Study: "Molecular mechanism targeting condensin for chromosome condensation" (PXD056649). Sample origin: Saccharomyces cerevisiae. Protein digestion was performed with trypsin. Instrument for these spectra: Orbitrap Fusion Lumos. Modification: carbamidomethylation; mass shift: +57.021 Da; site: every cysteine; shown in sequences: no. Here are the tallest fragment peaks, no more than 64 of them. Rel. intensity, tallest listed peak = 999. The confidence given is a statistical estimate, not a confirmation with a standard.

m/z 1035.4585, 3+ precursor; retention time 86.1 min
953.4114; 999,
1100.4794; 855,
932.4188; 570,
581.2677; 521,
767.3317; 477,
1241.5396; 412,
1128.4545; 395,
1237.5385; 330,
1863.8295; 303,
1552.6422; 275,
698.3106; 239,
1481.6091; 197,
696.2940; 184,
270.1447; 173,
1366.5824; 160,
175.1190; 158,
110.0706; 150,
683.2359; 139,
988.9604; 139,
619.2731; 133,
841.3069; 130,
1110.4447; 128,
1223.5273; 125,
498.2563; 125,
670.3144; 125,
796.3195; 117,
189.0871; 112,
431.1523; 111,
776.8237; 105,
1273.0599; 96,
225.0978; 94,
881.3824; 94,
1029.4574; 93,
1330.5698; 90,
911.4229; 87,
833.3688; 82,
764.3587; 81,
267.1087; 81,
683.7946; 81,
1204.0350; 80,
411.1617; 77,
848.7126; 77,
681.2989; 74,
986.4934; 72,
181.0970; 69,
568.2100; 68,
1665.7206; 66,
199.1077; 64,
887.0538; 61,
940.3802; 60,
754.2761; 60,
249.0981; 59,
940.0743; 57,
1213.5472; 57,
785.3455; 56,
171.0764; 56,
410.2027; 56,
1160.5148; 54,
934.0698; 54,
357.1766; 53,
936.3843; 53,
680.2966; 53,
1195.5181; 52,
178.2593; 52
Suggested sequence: STVSAN[+0.9840]HSNNDIPTIADEHFWADNYER
Assignment confidence: 90%
Calculated monoisotopic mass: 3103.3544 Da; Bond coverage: 16 of 26; From protein: Condensin complex subunit 2 (BRN1, P38170); Position in protein: 541-567; Organism: Saccharomyces cerevisiae
Assigned peaks: 110.0706 [imm(H)], 171.0764 [b2-H2O], 175.1190 [y1], 181.0970 [internal PT-H2O], 189.0871 [b2], 199.1077 [internal PT], 225.0978 [internal HS], 249.0981 [internal EH-H2O], 267.1087 [internal EH], 270.1447 [b3-H2O], 357.1766 [b4-H2O], 411.1617 [internal SAN[+0.9840]H], 431.1523 [internal SNND], 498.2563 [internal PTIAD], 581.2677 [y4], 619.2731 [y9 2+], 670.3144 [a7], 680.2966 [b7-H2O], 683.7946 [y10 2+], 696.2940 [y5], 698.3106 [b7], 767.3317 [y6], 776.8237 [y12 2+], 785.3455 [b8], 833.3688 [y13 2+], 881.3824 [b9-H2O], 932.4188 [y15 2+], 936.3843 [y7-NH3], 953.4114 [y7], 988.9604 [y16 2+], 1029.4574 [parent-H2O 3+], 1100.4794 [y8], 1110.4447 [b11-H2O], 1128.4545 [b11], 1160.5148 [y19 2+], 1195.5181 [y20-NH3 2+], 1204.0350 [y20 2+], 1213.5472 [a12], 1223.5273 [b12-H2O], 1237.5385 [y9], 1241.5396 [b12], 1366.5824 [y10], 1481.6091 [y11], 1552.6422 [y12], 1665.7206 [y13], 1863.8295 [y15]